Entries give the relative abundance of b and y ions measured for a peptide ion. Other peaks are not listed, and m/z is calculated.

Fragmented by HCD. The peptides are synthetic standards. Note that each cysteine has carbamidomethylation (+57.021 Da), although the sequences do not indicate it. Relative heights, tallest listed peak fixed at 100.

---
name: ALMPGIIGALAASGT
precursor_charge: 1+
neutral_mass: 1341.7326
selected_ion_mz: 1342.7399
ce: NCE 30
mass_to_charge: [185.128, 264.119, 316.169, 335.156, 406.193, 413.222, 470.243, 519.277, 583.327, 590.314, 647.336, 696.411, 753.433, 760.420, 824.470, 937.554, 1008.591, 1027.578, 1079.628, 1158.619, 1166.660]
relInt: [18, 3, 15, 7, 8, 3, 32, 7, 100, 3, 7, 48, 43, 12, 92, 33, 23, 50, 7, 5, 3]
label: ["b2", "y3", "b3", "y4", "y5", "b4", "b5", "y6", "b6", "y7", "y8", "b7", "b8", "y9", "b9", "b10", "b11", "y12", "b12", "y13", "b13"]

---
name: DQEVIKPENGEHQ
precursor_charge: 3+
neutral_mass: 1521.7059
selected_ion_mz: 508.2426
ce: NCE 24
mass_to_charge: [147.076, 244.093, 284.135, 373.135, 405.672, 469.720, 472.204, 526.262, 527.264, 575.796, 584.242, 585.288, 640.318, 810.338]
relInt: [4, 40, 1, 15, 5, 18, 6, 39, 3, 40, 1, 1, 100, 11]
label: ["y1", "b2", "y2", "b3", "y7++", "y8++", "b4", "y9++", "b9++", "y10++", "y5", "b5", "y11++", "y7"]

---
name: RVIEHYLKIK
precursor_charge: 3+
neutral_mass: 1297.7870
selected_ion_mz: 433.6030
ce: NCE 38
mass_to_charge: [147.113, 256.177, 260.197, 318.185, 369.261, 388.292, 399.716, 498.303, 501.376, 635.362, 664.439, 798.426, 911.510, 1039.605]
relInt: [26, 12, 17, 56, 19, 8, 10, 100, 9, 64, 6, 9, 7, 2]
label: ["y1", "b2", "y2", "b5++", "b3", "y3", "b6++", "b4", "y4", "b5", "y5", "b6", "b7", "b8"]

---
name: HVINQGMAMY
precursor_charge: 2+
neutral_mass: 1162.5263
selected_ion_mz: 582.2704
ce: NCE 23
mass_to_charge: [182.081, 237.135, 313.122, 325.174, 350.219, 384.159, 390.695, 426.213, 464.262, 491.733, 592.320, 649.342, 780.382, 851.419, 982.460]
relInt: [40, 2, 29, 7, 3, 8, 31, 59, 2, 6, 3, 11, 31, 100, 39]
label: ["y1", "b2", "y2", "b6++", "b3", "y3", "b7++", "b8++", "b4", "b9++", "b5", "b6", "b7", "b8", "b9"]

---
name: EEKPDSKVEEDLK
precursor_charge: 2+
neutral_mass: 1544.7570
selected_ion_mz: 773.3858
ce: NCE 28
mass_to_charge: [147.113, 259.092, 260.197, 375.224, 387.187, 504.266, 580.296, 599.267, 633.309, 643.791, 644.343, 700.333, 708.864, 732.377, 814.394, 860.472, 913.463, 947.504, 1042.505, 1062.531, 1159.584, 1171.548, 1286.575, 1399.659]
relInt: [11, 4, 42, 8, 5, 7, 11, 5, 7, 4, 49, 8, 16, 7, 2, 3, 4, 13, 5, 4, 100, 3, 24, 6]
label: ["y1", "b2", "y2", "y3", "b3", "y4", "y10++", "b5", "y5", "b11++", "y11++", "b12++", "y12++", "y6", "b7", "y7", "b8", "y8", "b9", "y9", "y10", "b10", "b11", "b12"]

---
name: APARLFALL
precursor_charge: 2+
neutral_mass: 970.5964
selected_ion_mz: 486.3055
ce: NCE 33
mass_to_charge: [132.102, 169.097, 245.186, 328.698, 364.216, 396.235, 450.787, 509.319, 656.388, 727.425, 732.477, 803.514, 840.509, 900.567]
relInt: [24, 3, 21, 16, 7, 6, 3, 5, 44, 100, 2, 14, 36, 8]
label: ["y1", "b2", "y2", "b6++", "b7++", "b4", "y8++", "b5", "b6", "b7", "y6", "y7", "b8", "y8"]

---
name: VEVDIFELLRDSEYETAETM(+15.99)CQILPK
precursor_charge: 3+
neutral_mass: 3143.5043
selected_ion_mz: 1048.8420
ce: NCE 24
mass_to_charge: [147.113, 229.118, 244.166, 357.250, 443.214, 470.334, 556.298, 603.797, 654.320, 703.366, 758.423, 773.393, 832.409, 905.458, 945.493, 969.970, 1006.506, 1120.534, 1135.549, 1157.059, 1206.586, 1221.580, 1307.633, 1351.656, 1394.638, 1451.180, 1545.780, 1708.843, 1837.885, 1938.933]
relInt: [9, 9, 100, 38, 5, 4, 7, 4, 6, 4, 7, 4, 5, 13, 5, 5, 23, 3, 16, 4, 8, 5, 10, 5, 15, 13, 11, 5, 4, 5]
label: ["y1", "b2", "y2", "y3", "b4", "y4", "b5", "y10++", "y11++", "b6", "y6", "b13++", "b7", "y7", "b8", "b16++", "y8", "b19++", "y9", "y19++", "y10", "y20++", "y11", "y22++", "b23++", "b24++", "b13", "b14", "b15", "b16"]

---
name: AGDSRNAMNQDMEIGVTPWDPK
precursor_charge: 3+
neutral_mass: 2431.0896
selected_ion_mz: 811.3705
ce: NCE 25
mass_to_charge: [147.113, 244.093, 244.166, 359.193, 372.190, 459.198, 523.228, 580.741, 642.325, 646.261, 672.306, 710.783, 743.372, 767.325, 795.835, 803.346, 842.441, 899.462, 917.389, 1012.546, 1045.448, 1141.589, 1160.475, 1272.629, 1291.515, 1387.656, 1420.558]
relInt: [11, 8, 49, 5, 6, 5, 5, 29, 49, 18, 8, 42, 39, 7, 16, 22, 26, 100, 19, 34, 10, 18, 17, 10, 7, 7, 19]
label: ["y1", "b3", "y2", "y3", "y6++", "b9++", "b10++", "b11++", "y5", "b12++", "b7", "b13++", "y6", "b14++", "b15++", "b8", "y7", "y8", "b9", "y9", "b10", "y10", "b11", "y11", "b12", "y12", "b13"]

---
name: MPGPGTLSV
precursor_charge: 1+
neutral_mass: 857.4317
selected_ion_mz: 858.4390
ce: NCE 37
mass_to_charge: [118.086, 205.118, 229.101, 286.122, 318.202, 383.175, 440.196, 541.244, 573.324, 630.346, 654.328, 727.398, 741.360]
relInt: [3, 36, 33, 47, 7, 12, 14, 15, 99, 29, 11, 100, 4]
label: ["y1", "y2", "b2", "b3", "y3", "b4", "b5", "b6", "y6", "y7", "b7", "y8", "b8"]